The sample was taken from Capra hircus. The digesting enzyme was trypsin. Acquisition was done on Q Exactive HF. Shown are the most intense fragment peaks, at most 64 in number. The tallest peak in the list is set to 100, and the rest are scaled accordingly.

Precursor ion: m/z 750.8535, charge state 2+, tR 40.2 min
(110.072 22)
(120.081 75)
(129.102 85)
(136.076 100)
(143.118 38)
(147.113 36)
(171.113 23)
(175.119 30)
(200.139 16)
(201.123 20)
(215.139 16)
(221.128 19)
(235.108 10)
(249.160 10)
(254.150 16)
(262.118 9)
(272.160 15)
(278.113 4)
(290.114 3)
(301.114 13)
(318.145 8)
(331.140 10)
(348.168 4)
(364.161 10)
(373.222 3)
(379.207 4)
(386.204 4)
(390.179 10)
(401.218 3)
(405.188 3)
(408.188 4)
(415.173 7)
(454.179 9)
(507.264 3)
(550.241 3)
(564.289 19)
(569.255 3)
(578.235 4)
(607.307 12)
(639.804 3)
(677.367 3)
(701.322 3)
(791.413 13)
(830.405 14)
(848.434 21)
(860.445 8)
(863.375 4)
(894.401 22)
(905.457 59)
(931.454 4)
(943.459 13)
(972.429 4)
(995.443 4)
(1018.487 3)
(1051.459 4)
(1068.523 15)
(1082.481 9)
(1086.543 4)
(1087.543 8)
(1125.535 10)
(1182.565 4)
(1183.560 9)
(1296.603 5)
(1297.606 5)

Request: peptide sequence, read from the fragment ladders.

Precursor: m/z 750.8535; charge: 2+; neutral mass: 1499.692 Da.

Take water plus a proton (19.018) as the start and read the y series from the C-terminus:
y1 175.119: +156.101 = R
y3 379.207: +204.088 = possibly F + G (order not shown)
y ion 507.264: +128.057 = possibly Q, or A + G (order not shown)
y ion 564.289: +57.025 = G
y ion 677.367: +113.078 = L/I
y ion 791.413: +114.046 = perhaps N, or G + G
y ion 848.434: +57.021 = G
y ion 905.457: +57.023 = G
y ion 1068.523: +163.066 = Y
y ion 1125.535: +57.012 = G
y ion 1182.565: +57.030 = G
y ion 1296.603: +114.038 = perhaps N, or G + G
Last y -> MH+ (whole peptide): 204.10 = possibly F + G (order not shown)

Take a proton (1.007) as the start and read the b series from the N-terminus:
b ion 262.118: +261.111 = possibly F + N (order not shown)
b ion 1051.459: +789.341 = residues left unassigned

Between the cleavages of b 262.118 and y 1296.603, by the precursor mass: 57.01 = G
Between the cleavages of b 262.118 and y 1182.565, by the precursor mass: 57.02 = G
Between the cleavages of b 1051.459 and y 507.264, by the precursor mass: 57.02 = G
Between the cleavages of b 1051.459 and y 379.207, by the precursor mass: 71.04 = A

These steps get as far as {204.10}GGGGYGG{114.046}LGGA{204.088}R, leaving the gaps open. Mass does not tell L from I, so L stands for either.

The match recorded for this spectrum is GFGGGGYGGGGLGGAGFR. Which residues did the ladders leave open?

204.10 Da is GF, whose residues add up to 204.090.
114.046 Da is GG, whose residues add up to 114.043.
204.088 Da is GF, whose residues add up to 204.090.
Calculated mass 1499.691 Da; observed 1499.692 Da.

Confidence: confident, 99%
Annotation: {"136.08": "immonium Y", "120.08": "immonium F", "905.46": "y11", "143.12": "int(GL-CO)", "175.12": "y1", "171.11": "int(GL)", "848.43": "y10", "564.29": "y6", "1068.52": "y12", "791.41": "y9", "1125.54": "y13", "262.12": "b3", "415.17": "b6-H2O", "1297.61": "y16 iso1", "1296.60": "y16", "1182.57": "y14", "379.21": "y3", "578.24": "b7-H2O", "278.11": "int(GGY)", "1051.46": "b14", "677.37": "y7", "507.26": "y5"}